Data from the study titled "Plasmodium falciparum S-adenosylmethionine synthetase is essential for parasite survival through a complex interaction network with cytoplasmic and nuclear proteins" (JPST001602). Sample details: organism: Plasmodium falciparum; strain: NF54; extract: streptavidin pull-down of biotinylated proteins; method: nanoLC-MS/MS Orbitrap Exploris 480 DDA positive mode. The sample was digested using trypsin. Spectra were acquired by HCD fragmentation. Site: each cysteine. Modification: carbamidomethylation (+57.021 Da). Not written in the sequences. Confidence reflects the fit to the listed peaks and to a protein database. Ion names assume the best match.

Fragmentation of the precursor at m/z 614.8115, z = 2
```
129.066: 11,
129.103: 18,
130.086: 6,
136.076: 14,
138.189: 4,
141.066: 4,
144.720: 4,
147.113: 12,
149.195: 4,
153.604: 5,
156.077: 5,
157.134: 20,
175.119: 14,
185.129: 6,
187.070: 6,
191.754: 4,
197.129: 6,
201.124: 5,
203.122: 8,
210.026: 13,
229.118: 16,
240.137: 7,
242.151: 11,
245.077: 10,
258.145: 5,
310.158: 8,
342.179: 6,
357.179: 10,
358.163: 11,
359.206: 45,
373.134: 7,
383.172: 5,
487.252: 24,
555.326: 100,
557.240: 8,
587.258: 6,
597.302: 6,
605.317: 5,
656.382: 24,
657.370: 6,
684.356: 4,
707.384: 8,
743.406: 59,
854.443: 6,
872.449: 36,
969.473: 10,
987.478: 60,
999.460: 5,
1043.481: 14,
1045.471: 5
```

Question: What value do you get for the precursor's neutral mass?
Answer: (m/z − 1.00728) × 2 = 1227.608 Da.

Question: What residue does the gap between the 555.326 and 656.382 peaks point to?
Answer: The distance between the peaks is 101.056, which fits the residue mass of threonine (T), 101.048.

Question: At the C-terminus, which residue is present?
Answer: Arginine, i.e. R.

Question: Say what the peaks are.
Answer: 175.119 = y1 +R, 359.206 = y3 +PS, 555.326 = y5 +PV, 656.382 = y6 +T, 743.406 = y7 +S, 872.449 = y8 +E, 987.478 = y9 +D, 129.066 = b2 +GA, 242.151 = b3 +L, 357.179 = b4 +D, 342.179 = y3-NH3, 854.443 = y8-H2O, 969.473 = y9-H2O, 157.134 = int. AL-CO, 185.129 = int. AL, 197.129 = int. PV, 201.124 = int. LD-CO, 229.118 = int. LD, 245.077 = int. DE, 358.163 = int. LDE

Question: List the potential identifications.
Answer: GALDESTPVPSR (prob. 99%)